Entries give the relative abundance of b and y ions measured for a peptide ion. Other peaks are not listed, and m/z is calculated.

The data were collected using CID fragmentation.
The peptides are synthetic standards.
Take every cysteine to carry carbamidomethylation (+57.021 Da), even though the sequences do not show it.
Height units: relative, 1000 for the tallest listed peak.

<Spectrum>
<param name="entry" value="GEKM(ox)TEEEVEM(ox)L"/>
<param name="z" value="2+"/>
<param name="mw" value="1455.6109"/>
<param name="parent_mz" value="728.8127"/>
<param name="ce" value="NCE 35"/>
<mz>1325.5236 1270.5541 1178.4882 1142.4592 1049.4456 995.4238 950.3771 894.3761 821.3345 765.3335 700.3020 692.2920 663.2654 636.2909 589.7477 563.2494 525.2264 507.2483 475.6922 462.2017 411.1709 408.1799 315.1663 279.1373</mz>
<ab>7 12 566 84 784 80 409 83 367 232 7 340 1000 391 115 109 29 249 8 73 1 304 20 288</ab>
<assignment>"b11" "y10" "b10" "y9" "b9" "y8" "b8" "y7" "b7" "y6" "y11^2" "b6" "b11^2" "y5" "b10^2" "b5" "b9^2" "y4" "b8^2" "b4" "b7^2" "y3" "b3" "y2"</assignment>
</Spectrum>

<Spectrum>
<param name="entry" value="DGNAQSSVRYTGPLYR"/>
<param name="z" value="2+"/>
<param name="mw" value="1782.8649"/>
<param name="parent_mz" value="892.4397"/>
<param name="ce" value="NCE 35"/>
<mz>1611.8237 1609.7605 1497.7809 1446.6971 1333.6132 1298.6852 1236.5603 1211.6531 1179.5389 1124.6211 1078.4912 1025.5527 915.4279 869.4516 834.9263 806.4155 759.3268 749.3940 723.8522 713.8755 706.3882 667.3102 660.2584 649.8462 618.7838 606.3302 605.3406 590.2731 573.2263 562.8142 548.3191 513.2800 486.1943 458.2176 451.2664 358.1357 338.1823 287.0986</mz>
<ab>1 38 1 18 1 2 20 4 24 2 9 2 16 60 1000 11 5 13 10 11 33 4 3 19 1 10 28 3 3 5 17 1 1 2 3 6 4 4</ab>
<assignment>"y14" "b15" "y13" "b14" "b13" "y11" "b12" "y10" "b11" "y9" "b10" "y8" "b9" "y7" "y15^2" "y14^2" "b8" "y13^2" "b14^2" "y12^2" "y6" "b13^2" "b7" "y11^2" "b12^2" "y10^2" "y5" "b11^2" "b6" "y9^2" "y4" "y8^2" "b5" "b9^2" "y3" "b4" "y2" "b3"</assignment>
</Spectrum>

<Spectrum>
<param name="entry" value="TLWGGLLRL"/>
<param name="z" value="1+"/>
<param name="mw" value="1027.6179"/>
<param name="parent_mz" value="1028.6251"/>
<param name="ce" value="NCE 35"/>
<mz>927.5775 897.5305 814.4934 741.4294 628.4141 628.3453 571.3926 515.2612 514.3712 458.2398 401.2871 401.2183 288.2030</mz>
<ab>103 1000 133 108 278 278 94 50 6 49 42 42 2</ab>
<assignment>"y8" "b8" "y7" "b7" "y6" "b6" "y5" "b5" "y4" "b4" "y3" "b3" "y2"</assignment>
</Spectrum>

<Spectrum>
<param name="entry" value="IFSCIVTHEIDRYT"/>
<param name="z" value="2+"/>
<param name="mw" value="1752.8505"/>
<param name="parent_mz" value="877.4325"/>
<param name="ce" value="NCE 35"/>
<mz>1640.7737 1493.7053 1471.7362 1406.6732 1315.6351 1246.6426 1200.6082 1133.5586 1087.5240 1034.4901 958.4815 933.4424 821.4226 820.8905 817.9034 796.3835 747.3563 736.3718 720.3749 703.8403 667.3409 658.3212 623.8250 621.3065 567.2829 554.2569 544.2657 508.2224 479.7444 467.2249 439.2299 348.1918 283.1288 261.1598</mz>
<ab>4 92 3 48 494 130 131 558 200 802 143 542 317 317 1000 359 704 572 51 175 251 13 24 66 14 137 19 67 8 23 484 27 8 11</ab>
<assignment>"y13" "y12" "b12" "y11" "b11" "y10" "b10" "y9" "b9" "y8" "b8" "y7" "b7" "y13^2" "b13^2" "y6" "y12^2" "b12^2" "b6" "y11^2" "y5" "b11^2" "y10^2" "b5" "y9^2" "y4" "b9^2" "b4" "b8^2" "y7^2" "y3" "b3" "y2" "b2"</assignment>
</Spectrum>